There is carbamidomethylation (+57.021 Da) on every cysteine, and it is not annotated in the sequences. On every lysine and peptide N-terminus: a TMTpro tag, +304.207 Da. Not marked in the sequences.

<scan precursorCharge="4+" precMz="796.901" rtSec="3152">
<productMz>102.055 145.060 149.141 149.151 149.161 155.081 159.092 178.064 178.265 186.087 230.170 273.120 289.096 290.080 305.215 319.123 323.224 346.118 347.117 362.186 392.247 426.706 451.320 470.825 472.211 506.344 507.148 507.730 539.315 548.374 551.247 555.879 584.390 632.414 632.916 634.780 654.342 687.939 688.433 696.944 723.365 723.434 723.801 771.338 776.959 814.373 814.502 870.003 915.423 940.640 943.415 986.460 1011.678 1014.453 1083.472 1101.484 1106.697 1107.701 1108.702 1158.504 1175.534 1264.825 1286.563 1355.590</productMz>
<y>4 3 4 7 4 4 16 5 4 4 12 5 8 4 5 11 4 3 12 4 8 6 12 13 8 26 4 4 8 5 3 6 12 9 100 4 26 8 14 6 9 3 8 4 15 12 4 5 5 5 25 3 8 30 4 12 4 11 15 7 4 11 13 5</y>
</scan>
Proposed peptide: SFDCEASGQCWCQPGVAGKK
P(correct): 99%
Mods: only the fixed ones; Monoisotopic mass: 3183.5721 Da; Share of listed intensity explained: 75%; Organism: Mus musculus
Peak assignments:
- 102.055: imm. E
- 145.060: int SG
- 155.081: int PG
- 159.092: imm. W
- 186.087: int GQ
- 273.120: int SGQ
- 289.096: int QC
- 290.080: int CE
- 305.215: tag ion
- 319.123: int CW-CO
- 346.118: int GQC
- 347.117: int CW
- 392.247: b1
- 451.320: y1
- 470.825: y3^2+
- 506.344: y4^2+
- 507.148: int CWC
- 539.315: b2
- 555.879: y5^2+
- 584.390: y6^2+
- 632.916: y7^2+
- 654.342: b3
- 688.433: y8-NH3^2+
- 696.944: y8^2+
- 776.959: y9^2+
- 814.373: b4
- 870.003: y10^2+
- 915.423: a5
- 940.640: y3
- 943.415: b5
- 986.460: a6
- 1011.678: y4
- 1014.453: b6
- 1083.472: b7-H2O
- 1101.484: b7
- 1158.504: b8
- 1264.825: y7
- 1286.563: b9

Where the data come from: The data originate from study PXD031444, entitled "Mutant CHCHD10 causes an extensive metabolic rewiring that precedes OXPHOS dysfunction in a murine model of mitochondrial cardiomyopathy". Organism(s): Mus musculus. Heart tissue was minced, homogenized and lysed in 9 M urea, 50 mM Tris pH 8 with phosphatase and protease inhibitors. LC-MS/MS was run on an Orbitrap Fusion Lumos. Experimental condition: material: heart. Digested with trypsin. The instrument in this experiment was Orbitrap Fusion Lumos; ions were fragmented by HCD.